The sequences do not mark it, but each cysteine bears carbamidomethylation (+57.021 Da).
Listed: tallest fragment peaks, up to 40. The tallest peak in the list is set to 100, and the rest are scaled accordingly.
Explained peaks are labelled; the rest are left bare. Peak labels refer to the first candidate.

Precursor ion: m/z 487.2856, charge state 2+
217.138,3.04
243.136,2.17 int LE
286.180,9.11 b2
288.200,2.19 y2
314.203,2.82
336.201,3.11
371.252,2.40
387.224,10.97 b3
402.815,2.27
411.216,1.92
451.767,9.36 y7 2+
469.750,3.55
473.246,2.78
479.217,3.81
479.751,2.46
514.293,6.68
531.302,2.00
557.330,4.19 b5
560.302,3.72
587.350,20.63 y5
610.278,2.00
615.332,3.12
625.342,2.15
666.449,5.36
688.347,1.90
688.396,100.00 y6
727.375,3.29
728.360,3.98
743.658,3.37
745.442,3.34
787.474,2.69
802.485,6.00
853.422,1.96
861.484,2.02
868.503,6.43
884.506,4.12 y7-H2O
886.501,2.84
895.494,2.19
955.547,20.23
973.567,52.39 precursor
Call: AK(+86.04)TGLEIR
Confidence: 0.90
Molecular formula: C42H76N12O14
Monoisotopic mass: 972.5604 Da
Cleavages seen: 5 of 7
Source protein: Acyl-coenzyme A synthetase ACSM2, mitochondrial (Acsm2, Q8K0L3)
Position in protein: 352-359

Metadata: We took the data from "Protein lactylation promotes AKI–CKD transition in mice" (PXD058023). The specimen is from Mus musculus. Sample details: material: kidney. The proteins had been digested by trypsin. The mass spectrometer used for acquisition was timsTOF Pro. Charge deconvolution was applied to those fragments whose charge was readable.